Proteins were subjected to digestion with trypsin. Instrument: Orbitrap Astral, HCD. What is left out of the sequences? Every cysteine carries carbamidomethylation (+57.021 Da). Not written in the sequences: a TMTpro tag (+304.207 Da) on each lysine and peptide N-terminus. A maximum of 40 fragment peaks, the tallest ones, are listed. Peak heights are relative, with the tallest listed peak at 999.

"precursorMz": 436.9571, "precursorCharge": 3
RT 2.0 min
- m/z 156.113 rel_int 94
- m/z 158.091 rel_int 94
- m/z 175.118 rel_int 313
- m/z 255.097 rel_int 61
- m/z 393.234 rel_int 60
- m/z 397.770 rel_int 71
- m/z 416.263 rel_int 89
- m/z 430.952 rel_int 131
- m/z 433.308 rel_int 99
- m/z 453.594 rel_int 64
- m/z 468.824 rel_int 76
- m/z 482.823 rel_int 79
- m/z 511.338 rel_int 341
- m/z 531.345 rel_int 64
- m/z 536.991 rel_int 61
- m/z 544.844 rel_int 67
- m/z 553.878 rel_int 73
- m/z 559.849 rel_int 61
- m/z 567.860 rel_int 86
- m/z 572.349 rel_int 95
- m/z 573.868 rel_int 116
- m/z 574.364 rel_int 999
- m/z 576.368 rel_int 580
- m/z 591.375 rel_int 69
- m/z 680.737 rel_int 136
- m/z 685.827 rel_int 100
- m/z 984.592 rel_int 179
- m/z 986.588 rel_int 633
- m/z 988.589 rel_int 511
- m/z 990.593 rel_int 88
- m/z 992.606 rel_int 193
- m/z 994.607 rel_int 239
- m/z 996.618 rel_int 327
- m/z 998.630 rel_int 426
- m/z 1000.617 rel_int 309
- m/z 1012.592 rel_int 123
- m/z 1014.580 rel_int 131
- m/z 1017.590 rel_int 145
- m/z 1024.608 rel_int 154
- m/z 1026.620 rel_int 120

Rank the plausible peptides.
{"KGVAGLR": "almost certain"}

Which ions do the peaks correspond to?
b5++ (511.338), y1 (175.118), parent-H2O+++ (430.952), y6 (572.349), y1-NH3 (158.091), y4 (416.263), b4++ (482.823), b2++ (397.770)

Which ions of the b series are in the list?
b2, b4 and b5.

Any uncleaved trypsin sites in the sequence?
The peptide has 1, after K1.

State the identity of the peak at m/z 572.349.
The ion y6 gives the peak at m/z 572.349; it corresponds to the last 6 residues (GVAGLR), charge 1+.

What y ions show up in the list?
y1, y4 and y6.